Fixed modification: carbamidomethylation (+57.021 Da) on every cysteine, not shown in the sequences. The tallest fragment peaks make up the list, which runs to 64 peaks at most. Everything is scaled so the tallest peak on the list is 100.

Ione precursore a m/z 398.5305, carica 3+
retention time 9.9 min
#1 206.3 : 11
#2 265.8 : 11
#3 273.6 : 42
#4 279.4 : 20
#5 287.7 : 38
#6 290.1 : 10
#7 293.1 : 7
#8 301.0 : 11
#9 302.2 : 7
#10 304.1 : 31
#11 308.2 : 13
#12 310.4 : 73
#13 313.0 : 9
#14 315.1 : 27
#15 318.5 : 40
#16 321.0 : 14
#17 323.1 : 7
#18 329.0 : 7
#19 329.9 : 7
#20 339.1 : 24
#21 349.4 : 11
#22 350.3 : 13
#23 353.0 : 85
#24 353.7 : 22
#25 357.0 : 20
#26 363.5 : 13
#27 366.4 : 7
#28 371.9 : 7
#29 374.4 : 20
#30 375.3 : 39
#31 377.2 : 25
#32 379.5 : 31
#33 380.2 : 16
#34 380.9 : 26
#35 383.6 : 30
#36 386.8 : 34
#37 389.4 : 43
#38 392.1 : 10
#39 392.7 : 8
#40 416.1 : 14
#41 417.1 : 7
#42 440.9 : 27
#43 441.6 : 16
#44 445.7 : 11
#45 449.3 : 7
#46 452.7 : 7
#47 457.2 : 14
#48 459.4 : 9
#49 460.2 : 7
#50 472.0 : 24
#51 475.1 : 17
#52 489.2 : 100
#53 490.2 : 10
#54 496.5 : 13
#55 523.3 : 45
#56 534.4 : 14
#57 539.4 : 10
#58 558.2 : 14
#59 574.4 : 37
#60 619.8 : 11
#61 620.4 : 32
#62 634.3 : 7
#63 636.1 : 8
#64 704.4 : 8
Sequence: GKM[Oxidation]AAVMNAER
Match confidence: 95%
Elemental formula: C47H84N16O16S2 | Precursor mass error: +0.3 ppm | Intensity explained: 20% | Bond coverage: 4 of 10 | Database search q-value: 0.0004 | Residues the ladder does not order: G1-V6, E10-R11
Ions assigned:
ion	m/z
y4	489.2
y3	375.3
b6++	287.7
b6	574.4
y5	620.4
b9++	445.7
y4 13C	490.2
precursor-H2O+++	392.7

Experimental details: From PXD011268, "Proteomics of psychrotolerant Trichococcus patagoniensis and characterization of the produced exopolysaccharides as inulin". Sample: Trichococcus patagoniensis. Experimental condition: strain: DSM 18806T; material: cells; treatment: growth at 30 °C; extract: French press lysate, in-gel tryptic digest; fraction: gel slice c. The protein sample was treated with trypsin for digestion. Instrument used: LTQ Orbitrap. Fragmentation used: CID. The fragment scans are low resolution (about ±0.5 m/z).